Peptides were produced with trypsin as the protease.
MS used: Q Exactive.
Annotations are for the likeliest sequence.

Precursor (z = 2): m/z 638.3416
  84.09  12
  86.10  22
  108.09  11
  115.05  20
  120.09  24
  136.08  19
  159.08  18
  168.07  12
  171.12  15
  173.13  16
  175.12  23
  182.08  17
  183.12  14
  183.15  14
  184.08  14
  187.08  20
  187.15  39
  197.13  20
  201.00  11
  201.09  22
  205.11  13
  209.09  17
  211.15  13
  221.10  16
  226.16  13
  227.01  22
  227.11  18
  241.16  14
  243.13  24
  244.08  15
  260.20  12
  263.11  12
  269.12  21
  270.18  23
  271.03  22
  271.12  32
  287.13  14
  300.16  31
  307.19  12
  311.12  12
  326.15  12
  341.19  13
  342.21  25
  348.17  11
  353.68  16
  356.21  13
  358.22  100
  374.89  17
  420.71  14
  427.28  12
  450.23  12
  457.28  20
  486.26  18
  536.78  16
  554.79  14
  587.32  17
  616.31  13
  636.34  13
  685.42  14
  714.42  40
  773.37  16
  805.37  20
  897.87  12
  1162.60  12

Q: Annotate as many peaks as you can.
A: y3 +PNK = 358.22; y4 +V = 457.28; y7 +SGL = 714.42; y11 = 1162.60; b2 +LG = 171.12; b3 +E = 300.16; y3-NH3 = 341.19; Imm-K-NH3 = 84.09; Imm-L/I = 86.10; Imm-F = 120.09

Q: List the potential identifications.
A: LGEDFSGLVPNK - high